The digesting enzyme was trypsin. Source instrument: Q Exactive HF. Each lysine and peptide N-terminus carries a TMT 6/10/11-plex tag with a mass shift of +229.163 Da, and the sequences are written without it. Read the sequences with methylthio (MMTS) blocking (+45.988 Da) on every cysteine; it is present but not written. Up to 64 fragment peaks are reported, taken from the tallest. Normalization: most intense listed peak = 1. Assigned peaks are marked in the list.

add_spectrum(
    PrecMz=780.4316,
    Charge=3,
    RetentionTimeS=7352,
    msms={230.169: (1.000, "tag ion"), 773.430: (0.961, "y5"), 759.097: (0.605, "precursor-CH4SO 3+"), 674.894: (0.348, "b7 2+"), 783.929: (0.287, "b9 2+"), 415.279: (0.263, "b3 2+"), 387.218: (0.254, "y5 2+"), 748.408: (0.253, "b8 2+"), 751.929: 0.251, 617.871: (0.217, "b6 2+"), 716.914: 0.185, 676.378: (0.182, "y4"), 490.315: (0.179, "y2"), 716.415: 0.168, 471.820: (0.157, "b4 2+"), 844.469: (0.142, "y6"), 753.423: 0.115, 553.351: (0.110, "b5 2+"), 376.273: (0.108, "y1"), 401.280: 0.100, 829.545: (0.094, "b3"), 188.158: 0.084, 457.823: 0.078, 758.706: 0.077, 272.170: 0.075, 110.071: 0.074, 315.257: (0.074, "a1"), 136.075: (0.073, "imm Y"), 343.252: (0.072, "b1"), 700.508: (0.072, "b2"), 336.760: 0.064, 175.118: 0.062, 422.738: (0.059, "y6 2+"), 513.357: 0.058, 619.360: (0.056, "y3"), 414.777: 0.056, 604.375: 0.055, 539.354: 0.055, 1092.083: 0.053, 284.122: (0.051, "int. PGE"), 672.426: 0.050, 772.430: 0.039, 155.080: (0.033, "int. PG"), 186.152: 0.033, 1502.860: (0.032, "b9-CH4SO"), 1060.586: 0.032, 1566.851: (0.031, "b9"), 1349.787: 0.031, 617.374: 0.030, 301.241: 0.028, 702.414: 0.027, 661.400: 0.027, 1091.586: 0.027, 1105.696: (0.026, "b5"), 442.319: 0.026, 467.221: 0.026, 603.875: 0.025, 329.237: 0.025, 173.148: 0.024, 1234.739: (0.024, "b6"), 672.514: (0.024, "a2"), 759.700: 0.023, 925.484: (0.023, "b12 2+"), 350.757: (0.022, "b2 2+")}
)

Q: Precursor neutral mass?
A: 2338.273 Da [(m/z − 1.00728) × 3].

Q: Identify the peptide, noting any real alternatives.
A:
- LKEIYENM(ox)APGENK [very strong, 99%]

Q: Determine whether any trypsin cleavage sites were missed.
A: No cut occurred after K2, so the count is 1.

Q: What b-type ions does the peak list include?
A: b1, b2, b3, b4, b5, b6, b7, b8, b9 and b12.

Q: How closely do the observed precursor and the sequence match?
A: The m/z calculates to 780.4343, so the error is -3.5 ppm.

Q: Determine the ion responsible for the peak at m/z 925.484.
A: The identity of the m/z 925.484 peak is b12 2+: the first 12 residues (LKEIYENMAPGE), charge 2+.